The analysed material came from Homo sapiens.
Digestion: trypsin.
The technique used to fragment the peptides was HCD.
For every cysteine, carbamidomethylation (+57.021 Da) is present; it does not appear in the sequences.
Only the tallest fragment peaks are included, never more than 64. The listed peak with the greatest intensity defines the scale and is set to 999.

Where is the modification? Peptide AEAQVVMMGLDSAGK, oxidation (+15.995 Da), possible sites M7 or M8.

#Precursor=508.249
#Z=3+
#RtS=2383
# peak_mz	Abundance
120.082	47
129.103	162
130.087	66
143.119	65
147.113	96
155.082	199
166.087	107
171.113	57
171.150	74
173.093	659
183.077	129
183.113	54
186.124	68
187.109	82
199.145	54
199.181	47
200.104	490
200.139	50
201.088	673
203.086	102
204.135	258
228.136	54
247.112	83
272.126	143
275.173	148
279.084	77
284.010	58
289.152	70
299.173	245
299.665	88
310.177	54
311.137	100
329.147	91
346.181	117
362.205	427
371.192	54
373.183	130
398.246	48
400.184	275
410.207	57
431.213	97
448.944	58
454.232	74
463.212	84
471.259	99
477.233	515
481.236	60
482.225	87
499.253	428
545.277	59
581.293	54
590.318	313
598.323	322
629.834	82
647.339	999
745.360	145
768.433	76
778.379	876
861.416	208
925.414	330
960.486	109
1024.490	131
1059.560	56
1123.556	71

Agreement with b(7) at 745.360 and y(8) at 778.379 is found for M7 but not for M8. The modification lies on M7, hence AEAQVVM[+15.9949]MGLDSAGK.

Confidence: confident
Assigned peaks:
- 129.103: y(1)-18
- 130.087: y(1)-17
- 143.119: int(GL-28)
- 147.113: y(1)
- 171.113: int(GL)
- 171.150: int(VV-28)
- 173.093: a(2)
- 183.077: b(2)-18
- 186.124: y(2)-18
- 187.109: y(2)-17
- 199.145: int(VV)
- 200.104: int(AQ)
- 200.139: int(QV-28)
- 201.088: b(2)
- 204.135: y(2)
- 228.136: int(QV)
- 247.112: int(VM[+15.9949])
- 272.126: b(3)
- 275.173: y(3)
- 279.084: int(M[+15.9949]M)
- 299.173: int(AQV)
- 311.137: int(EAQ-18)
- 329.147: int(EAQ)
- 346.181: int(VVM[+15.9949])
- 362.205: y(4)
- 400.184: b(4)
- 431.213: y(9)-64^2
- 463.212: y(9)^2
- 471.259: a(5)
- 477.233: y(5)
- 482.225: b(5)-17
- 499.253: b(5)
- 581.293: b(6)-17
- 590.318: y(6)
- 598.323: b(6)
- 647.339: y(7)
- 745.360: b(7)
- 778.379: y(8)
- 861.416: y(9)-64
- 925.414: y(9)
- 960.486: y(10)-64
- 1024.490: y(10)
- 1059.560: y(11)-64
- 1123.556: y(11)